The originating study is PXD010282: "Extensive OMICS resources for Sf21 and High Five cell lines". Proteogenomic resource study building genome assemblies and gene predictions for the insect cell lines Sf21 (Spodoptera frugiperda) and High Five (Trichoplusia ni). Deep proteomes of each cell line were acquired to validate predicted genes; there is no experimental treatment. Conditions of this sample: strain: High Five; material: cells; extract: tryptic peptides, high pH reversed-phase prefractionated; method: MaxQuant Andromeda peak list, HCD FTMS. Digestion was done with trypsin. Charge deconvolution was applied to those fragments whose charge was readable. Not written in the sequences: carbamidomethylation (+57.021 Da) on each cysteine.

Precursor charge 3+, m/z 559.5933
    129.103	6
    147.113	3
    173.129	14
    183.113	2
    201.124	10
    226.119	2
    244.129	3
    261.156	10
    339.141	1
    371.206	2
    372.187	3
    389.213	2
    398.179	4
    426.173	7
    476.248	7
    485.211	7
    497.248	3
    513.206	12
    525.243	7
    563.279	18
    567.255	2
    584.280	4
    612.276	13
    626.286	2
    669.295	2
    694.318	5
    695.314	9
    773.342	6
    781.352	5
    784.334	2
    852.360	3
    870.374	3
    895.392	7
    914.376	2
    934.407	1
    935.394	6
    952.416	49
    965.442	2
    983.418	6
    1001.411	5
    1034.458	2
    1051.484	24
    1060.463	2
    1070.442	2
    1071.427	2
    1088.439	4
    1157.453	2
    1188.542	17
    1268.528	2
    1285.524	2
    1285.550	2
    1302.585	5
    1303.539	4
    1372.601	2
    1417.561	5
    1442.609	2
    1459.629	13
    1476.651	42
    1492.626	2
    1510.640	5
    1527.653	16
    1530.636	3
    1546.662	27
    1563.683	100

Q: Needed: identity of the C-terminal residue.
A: Lysine, symbol K.

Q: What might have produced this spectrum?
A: ISSSNHVGNSMSSQNK
Probability correct: 99%

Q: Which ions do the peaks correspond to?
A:
y1 +K 147.113
y2 +N 261.156
y3 +Q 389.213
y4 +S 476.248
y5 +S 563.279
y6 +M 694.318
y7 +S 781.352
y8 +N 895.392
y9 +G 952.416
y10 +V 1051.484
y11 +H 1188.542
y12 +N 1302.585
y13^2 +S 695.314
y14 +S 1476.651
y15 +S 1563.683
b2 +IS 201.124
b6 626.286
y1-18 129.103
y2-17 244.129
y3-18 371.206
y3-17 372.187
y9-18 934.407
y9-17 935.394
y10-17 1034.458
y12-17 1285.550
y13-17 1372.601
y14-17 1459.629
y15-17 1546.662
y15-18^2 773.342
b2-18 183.113
b10-18 965.442
a2 173.129
SNH internal 339.141
SSNH internal 426.173

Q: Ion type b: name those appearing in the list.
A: b2 and b6.

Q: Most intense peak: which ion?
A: m/z 1563.683 is assigned as y15, that is, the last 15 residues (SSSNHVGNSMSSQNK), charge 1+.

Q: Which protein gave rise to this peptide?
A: RNA helicase (LOC113497171, A0A7E5VVL7, Trichoplusia ni), residues 7 to 22.